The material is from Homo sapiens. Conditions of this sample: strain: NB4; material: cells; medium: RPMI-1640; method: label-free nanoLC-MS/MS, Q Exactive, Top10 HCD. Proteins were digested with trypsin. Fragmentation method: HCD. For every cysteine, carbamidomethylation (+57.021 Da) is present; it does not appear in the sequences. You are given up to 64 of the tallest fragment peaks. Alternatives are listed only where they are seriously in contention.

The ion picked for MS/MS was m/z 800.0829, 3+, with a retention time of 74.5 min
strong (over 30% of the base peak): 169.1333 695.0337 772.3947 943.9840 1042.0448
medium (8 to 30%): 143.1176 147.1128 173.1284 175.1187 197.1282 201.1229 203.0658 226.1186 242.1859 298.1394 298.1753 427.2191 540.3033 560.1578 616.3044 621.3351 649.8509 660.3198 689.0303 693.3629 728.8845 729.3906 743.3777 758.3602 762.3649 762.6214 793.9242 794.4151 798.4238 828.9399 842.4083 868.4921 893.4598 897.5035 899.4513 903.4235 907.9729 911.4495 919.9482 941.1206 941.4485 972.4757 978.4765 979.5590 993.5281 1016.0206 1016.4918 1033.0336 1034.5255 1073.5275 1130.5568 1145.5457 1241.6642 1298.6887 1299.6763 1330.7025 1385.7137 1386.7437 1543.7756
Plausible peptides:
- DSIPVTELSASGPFESHDLLRK	very strong
Modifications: none | Precursor mass error: +3.9 ppm | Bond coverage: 13 of 21 | Stretches of unproven order: D1-S2, P13-E15, S16-R21
What each peak is:
147.1128	y1
169.1333	int PV-CO
173.1284	int SI-CO
197.1282	int PV
201.1229	int SI
203.0658	b2
298.1394	b3-H2O
298.1753	int SIP
427.2191	int PVTE
540.3033	int PVTEL
621.3351	y10²⁺
649.8509	y11²⁺
693.3629	y12²⁺
695.0337	y19³⁺
728.8845	y13²⁺
729.3906	y13²⁺ 13C
772.3947	y14²⁺
794.4151	precursor-NH3³⁺
828.9399	y15²⁺
868.4921	y7
893.4598	y16²⁺
943.9840	y17²⁺
993.5281	y18²⁺
1033.0336	y19-H2O²⁺
1042.0448	y19²⁺
1241.6642	y10
1298.6887	y11
1385.7137	y12
1543.7756	y14